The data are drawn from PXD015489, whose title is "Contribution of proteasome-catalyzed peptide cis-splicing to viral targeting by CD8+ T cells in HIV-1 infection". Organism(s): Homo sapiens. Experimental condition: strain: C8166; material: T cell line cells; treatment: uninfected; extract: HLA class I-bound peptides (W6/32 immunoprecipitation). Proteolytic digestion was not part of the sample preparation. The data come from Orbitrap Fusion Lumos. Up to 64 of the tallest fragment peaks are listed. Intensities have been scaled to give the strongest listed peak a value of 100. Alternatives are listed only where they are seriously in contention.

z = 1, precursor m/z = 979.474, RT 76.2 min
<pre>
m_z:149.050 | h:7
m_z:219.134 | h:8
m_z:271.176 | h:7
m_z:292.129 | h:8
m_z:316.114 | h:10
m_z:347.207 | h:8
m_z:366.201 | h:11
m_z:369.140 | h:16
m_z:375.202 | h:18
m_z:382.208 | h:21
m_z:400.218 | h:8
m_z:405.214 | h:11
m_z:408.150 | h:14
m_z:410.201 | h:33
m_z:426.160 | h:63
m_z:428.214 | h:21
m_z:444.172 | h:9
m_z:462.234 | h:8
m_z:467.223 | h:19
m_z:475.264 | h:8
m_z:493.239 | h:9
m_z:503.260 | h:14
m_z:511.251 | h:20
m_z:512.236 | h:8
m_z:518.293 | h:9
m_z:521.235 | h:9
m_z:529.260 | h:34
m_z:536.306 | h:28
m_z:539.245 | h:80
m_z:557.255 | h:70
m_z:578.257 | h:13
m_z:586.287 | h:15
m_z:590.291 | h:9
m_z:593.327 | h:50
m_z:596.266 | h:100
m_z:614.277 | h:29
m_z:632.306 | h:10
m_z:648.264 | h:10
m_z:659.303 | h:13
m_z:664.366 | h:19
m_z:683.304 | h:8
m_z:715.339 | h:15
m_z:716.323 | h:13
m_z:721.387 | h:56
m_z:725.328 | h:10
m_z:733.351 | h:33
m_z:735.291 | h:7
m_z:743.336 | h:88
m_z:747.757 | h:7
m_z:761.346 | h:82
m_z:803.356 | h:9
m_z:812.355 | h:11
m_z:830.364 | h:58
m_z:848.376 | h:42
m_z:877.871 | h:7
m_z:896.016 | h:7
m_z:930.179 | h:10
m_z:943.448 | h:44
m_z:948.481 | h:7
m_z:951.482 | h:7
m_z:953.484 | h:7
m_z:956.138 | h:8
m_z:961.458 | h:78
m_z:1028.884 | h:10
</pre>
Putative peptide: EEGAGLGFSL
Estimated probability: 99%
Could also be: nothing close
Calculated monoisotopic mass: 978.4658 Da | Explained intensity: 68% | Cleavages seen: 8 of 9 | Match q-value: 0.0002 | From protein: Pro-interleukin-16 (IL16, Q14005) | Location: 1119-1128 | Order taken from the database: none
Interpreted peaks:
y2	219.134
internal-GFS	292.129
b3	316.114
y3	366.201
internal-GLGF	375.202
y4-H2O	405.214
b5-H2O	426.160
b5	444.172
y5-H2O	518.293
a6	529.260
y5	536.306
b6-H2O	539.245
b6	557.255
a7	586.287
y6	593.327
b7-H2O	596.266
b7	614.277
y7	664.366
y8	721.387
a8	733.351
b8-H2O	743.336
b8	761.346
b9-H2O	830.364
b9	848.376
p-H2O	961.458